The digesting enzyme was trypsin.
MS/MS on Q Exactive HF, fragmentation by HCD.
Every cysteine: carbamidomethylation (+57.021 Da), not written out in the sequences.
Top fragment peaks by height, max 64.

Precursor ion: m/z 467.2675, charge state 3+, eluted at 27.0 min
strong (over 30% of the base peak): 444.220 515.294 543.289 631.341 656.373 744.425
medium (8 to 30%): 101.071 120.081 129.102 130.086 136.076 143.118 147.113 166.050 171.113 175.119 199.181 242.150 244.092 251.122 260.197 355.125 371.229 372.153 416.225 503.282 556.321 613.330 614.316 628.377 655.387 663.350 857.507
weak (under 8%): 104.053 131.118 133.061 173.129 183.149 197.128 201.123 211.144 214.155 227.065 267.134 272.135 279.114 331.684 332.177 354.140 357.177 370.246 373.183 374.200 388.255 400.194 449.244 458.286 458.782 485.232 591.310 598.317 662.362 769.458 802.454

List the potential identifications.
RDTAVILQDQLK
Assignment confidence: 99%
Other possibilities: none close

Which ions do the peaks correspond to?
147.113 is y1, 260.197 is y2, 388.255 is y3, 503.282 is y4, 631.341 is y5, 744.425 is y6, 857.507 is y7, 272.135 is b2, 373.183 is b3, 444.220 is b4, 543.289 is b5, 656.373 is b6, 769.458 is b7, 129.102 is y1-H2O, 130.086 is y1-NH3, 370.246 is y3-H2O, 371.229 is y3-NH3, 613.330 is y5-H2O, 614.316 is y5-NH3, 556.321 is y10-NH3++, 416.225 is a4, 515.294 is a5, 628.377 is a6, 143.118 is int AV-CO, 171.113 is int AV, 214.155 is int LQ-CO, 242.150 is int LQ, 244.092 is int QD, 357.177 is int LQD, 372.153 is int QDQ, 485.232 is int LQDQ, 101.071 is Imm-Q

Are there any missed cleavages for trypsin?
Count: 1. Location: after R1.